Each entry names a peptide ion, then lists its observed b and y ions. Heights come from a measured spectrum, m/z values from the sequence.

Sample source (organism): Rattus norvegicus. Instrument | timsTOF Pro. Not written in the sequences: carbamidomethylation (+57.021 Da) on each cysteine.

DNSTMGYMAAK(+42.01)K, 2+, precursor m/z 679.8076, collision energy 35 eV
230.077 / 73 (b2)
317.109 / 47 (b3)
317.218 / 74 (y2)
388.255 / 52 (y3)
418.157 / 67 (b4)
459.293 / 53 (y4)
549.197 / 51 (b5)
590.333 / 71 (y5)
753.396 / 57 (y6)
769.282 / 51 (b7)
810.418 / 98 (y7)
941.458 / 100 (y8)
1042.397 / 9 (b10)
1042.506 / 53 (y9)
1129.538 / 19 (y10)

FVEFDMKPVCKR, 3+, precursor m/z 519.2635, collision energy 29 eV
330.187 / 83 (y5 2+)
459.754 / 79 (y7 2+)
463.245 / 36 (y3)
517.268 / 43 (y8 2+)
523.255 / 67 (b4)
562.313 / 75 (y4)
590.802 / 100 (y9 2+)
638.282 / 46 (b5)
655.323 / 75 (y10 2+)
659.366 / 65 (y5)
704.857 / 28 (y11 2+)
787.461 / 57 (y6)
918.501 / 31 (y7)
1033.528 / 39 (y8)

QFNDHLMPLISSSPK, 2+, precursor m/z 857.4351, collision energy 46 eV
505.204 / 36 (b4)
505.262 / 91 (y5)
642.263 / 100 (b5)
755.347 / 69 (b6)
828.483 / 81 (y8)
886.388 / 51 (b7)
959.523 / 39 (y9)
1072.607 / 69 (y10)

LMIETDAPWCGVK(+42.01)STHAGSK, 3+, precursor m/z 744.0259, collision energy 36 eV
234.145 / 27 (y2)
245.132 / 62 (b2)
358.216 / 22 (b3)
362.203 / 30 (y4)
487.258 / 24 (b4)
499.262 / 36 (y5)
507.272 / 39 (y10 2+)
587.288 / 41 (y11 2+)
588.306 / 36 (b5)
600.310 / 6 (y6)
680.327 / 29 (y12 2+)
687.342 / 35 (y7)
728.854 / 65 (y13 2+)
764.372 / 79 (y14 2+)
774.370 / 16 (b7)
821.886 / 34 (y15 2+)
857.448 / 57 (y8)
871.423 / 22 (b8)
872.410 / 62 (y16 2+)
936.931 / 62 (y17 2+)
956.516 / 23 (y9)
993.473 / 100 (y18 2+)
1013.537 / 28 (y10)
1058.993 / 29 (y19 2+)
1173.568 / 18 (y11)
1359.647 / 10 (y12)
1456.700 / 13 (y13)

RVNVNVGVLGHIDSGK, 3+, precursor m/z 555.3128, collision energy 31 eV
204.134 / 37 (y2)
291.166 / 34 (y3)
292.169 / 32 (b5 2+)
328.672 / 53 (y6 2+)
357.182 / 31 (y7 2+)
370.214 / 45 (b7 2+)
370.220 / 58 (b3)
406.193 / 27 (y4)
413.725 / 32 (y8 2+)
469.288 / 38 (b4)
491.769 / 28 (y10 2+)
519.277 / 38 (y5)
541.304 / 18 (y11 2+)
573.331 / 49 (b11 2+)
583.331 / 42 (b5)
629.873 / 34 (b12 2+)
656.336 / 28 (y6)
682.399 / 28 (b6)
687.386 / 61 (b13 2+)
713.358 / 100 (y7)
730.902 / 17 (b14 2+)
739.421 / 65 (b7)
826.442 / 32 (y8)
838.489 / 42 (b8)
925.510 / 32 (y9)
951.573 / 4 (b9)
982.532 / 28 (y10)
1008.595 / 26 (b10)
1195.643 / 23 (y12)

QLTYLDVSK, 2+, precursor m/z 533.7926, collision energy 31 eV
234.145 / 85 (y2)
333.213 / 40 (y3)
448.240 / 100 (y4)
561.324 / 100 (y5)
724.388 / 97 (y6)
825.435 / 87 (y7)

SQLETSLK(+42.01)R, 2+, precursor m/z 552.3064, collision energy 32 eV
216.098 / 9 (b2)
329.182 / 21 (b3)
345.224 / 4 (y2)
458.225 / 7 (b4)
458.309 / 10 (y3)
545.341 / 34 (y4)
559.272 / 4 (b5)
646.304 / 3 (b6)
646.388 / 66 (y5)
759.388 / 2 (b7)
775.431 / 71 (y6)
888.515 / 100 (y7)
929.494 / 2 (b8)
1016.573 / 1 (y8)

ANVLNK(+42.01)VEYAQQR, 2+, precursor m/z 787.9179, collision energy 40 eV
285.156 / 59 (b3)
303.178 / 55 (y2)
398.240 / 50 (b4)
431.236 / 48 (y3)
502.273 / 53 (y4)
512.283 / 32 (b5)
665.337 / 57 (y5)
682.388 / 50 (b6)
781.457 / 50 (b7)
794.379 / 100 (y6)
893.448 / 84 (y7)
910.499 / 21 (b8)
1063.553 / 34 (y8)
1073.563 / 30 (b9)
1177.596 / 18 (y9)
1290.680 / 58 (y10)

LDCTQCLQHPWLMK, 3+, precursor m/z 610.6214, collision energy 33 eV
229.118 / 4 (b2)
278.153 / 21 (y2)
389.149 / 9 (b3)
391.237 / 9 (y3)
406.218 / 14 (y6 2+)
490.197 / 19 (b4)
526.789 / 11 (y8 2+)
577.317 / 10 (y4)
606.804 / 22 (y9 2+)
618.255 / 11 (b5)
670.834 / 31 (y10 2+)
674.369 / 47 (y5)
721.358 / 100 (y11 2+)
778.286 / 9 (b6)
801.373 / 54 (y12 2+)
811.428 / 29 (y6)
858.886 / 69 (y13 2+)
891.370 / 5 (b7)
939.487 / 10 (y7)
1019.428 / 4 (b8)
1052.571 / 17 (y8)
1212.602 / 5 (y9)
1340.660 / 3 (y10)
1439.620 / 8 (b11)
1441.708 / 4 (y11)

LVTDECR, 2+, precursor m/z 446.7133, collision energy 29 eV
213.160 / 7 (b2)
335.150 / 11 (y2)
429.234 / 5 (b4)
464.192 / 9 (y3)
579.219 / 4 (y4)
680.267 / 100 (y5)
779.335 / 22 (y6)

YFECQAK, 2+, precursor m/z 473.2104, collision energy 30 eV
311.139 / 49 (b2)
506.239 / 37 (y4)
635.282 / 100 (y5)
728.271 / 55 (b5)
782.350 / 84 (y6)

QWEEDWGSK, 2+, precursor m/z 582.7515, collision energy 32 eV
234.145 / 39 (y2)
291.166 / 41 (y3)
315.145 / 25 (b2)
477.246 / 100 (y4)
573.230 / 37 (b4)
592.273 / 70 (y5)
721.315 / 21 (y6)
850.358 / 42 (y7)
1018.390 / 29 (b8)
1036.437 / 24 (y8)

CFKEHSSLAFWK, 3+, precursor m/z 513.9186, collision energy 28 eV
333.192 / 38 (y2)
351.655 / 79 (b5 2+)
395.171 / 36 (b6 2+)
438.687 / 38 (b7 2+)
480.261 / 15 (y3)
495.229 / 64 (b8 2+)
530.748 / 34 (b9 2+)
551.298 / 100 (y4)
604.282 / 56 (b10 2+)
616.825 / 52 (y10 2+)
664.382 / 37 (y5)
697.322 / 58 (b11 2+)
702.303 / 30 (b5)
751.414 / 15 (y6)
838.446 / 36 (y7)

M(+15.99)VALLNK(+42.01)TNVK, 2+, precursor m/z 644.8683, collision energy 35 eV
247.111 / 56 (b2)
318.148 / 76 (b3)
360.224 / 36 (y3)
431.232 / 44 (b4)
461.272 / 21 (y4)
544.316 / 40 (b5)
631.377 / 32 (y5)
658.359 / 20 (b6)
745.420 / 77 (y6)
828.465 / 13 (b7)
858.504 / 87 (y7)
929.512 / 3 (b8)
971.588 / 100 (y8)
1042.625 / 100 (y9)
1141.694 / 32 (y10)
1142.624 / 19 (b10)